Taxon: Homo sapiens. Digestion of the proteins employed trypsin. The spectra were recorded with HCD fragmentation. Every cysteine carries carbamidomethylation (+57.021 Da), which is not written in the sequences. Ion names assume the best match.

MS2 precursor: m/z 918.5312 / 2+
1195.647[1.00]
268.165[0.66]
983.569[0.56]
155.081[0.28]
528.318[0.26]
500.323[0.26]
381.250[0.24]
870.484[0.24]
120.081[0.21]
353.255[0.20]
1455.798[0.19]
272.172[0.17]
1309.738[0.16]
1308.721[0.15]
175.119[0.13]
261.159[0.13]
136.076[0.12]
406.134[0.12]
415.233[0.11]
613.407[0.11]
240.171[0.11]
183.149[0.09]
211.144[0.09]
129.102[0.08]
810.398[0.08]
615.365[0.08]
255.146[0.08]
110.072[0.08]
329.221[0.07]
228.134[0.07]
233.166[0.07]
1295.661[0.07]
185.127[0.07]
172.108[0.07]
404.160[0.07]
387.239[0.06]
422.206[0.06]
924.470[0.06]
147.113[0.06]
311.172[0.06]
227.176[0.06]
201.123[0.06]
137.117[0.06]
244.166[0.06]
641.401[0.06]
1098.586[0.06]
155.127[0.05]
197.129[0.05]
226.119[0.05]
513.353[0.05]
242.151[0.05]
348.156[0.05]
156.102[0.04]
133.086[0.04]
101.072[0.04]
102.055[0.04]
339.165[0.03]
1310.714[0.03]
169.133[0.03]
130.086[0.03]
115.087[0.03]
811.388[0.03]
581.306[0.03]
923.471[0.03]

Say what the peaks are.
175.119,y1 +R
272.172,y2 +P
615.365,y5 +PFV
870.484,y8 +PSA
983.569,y9 +L
1098.586,y10 +D
1195.647,y11 +P
1308.721,y12 +L
1455.798,y13 +F
155.081,b2 +PG
268.165,b3 +L
381.250,b4 +L
528.318,b5 +F
641.401,b6 +L
255.146,y2-NH3
240.171,a3
353.255,a4
500.323,a5
613.407,a6
169.133,int. VP-CO
183.149,int. LP-CO
197.129,int. VP
211.144,int. LP
227.176,int. LL
233.166,int. LF-CO
261.159,int. LF
415.233,int. APFV
120.081,immonium F

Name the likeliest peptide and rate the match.
PGLLFLPDLPSAPFVPR - 0.99

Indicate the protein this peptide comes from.
Aspartate beta-hydroxylase domain-containing protein 1 (ASPHD1, Q5U4P2), residues 187 to 203.

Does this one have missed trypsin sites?
Missed cleavages: none.

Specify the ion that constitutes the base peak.
The identity of the m/z 1195.647 peak is y11: the last 11 residues (PDLPSAPFVPR), charge 1+.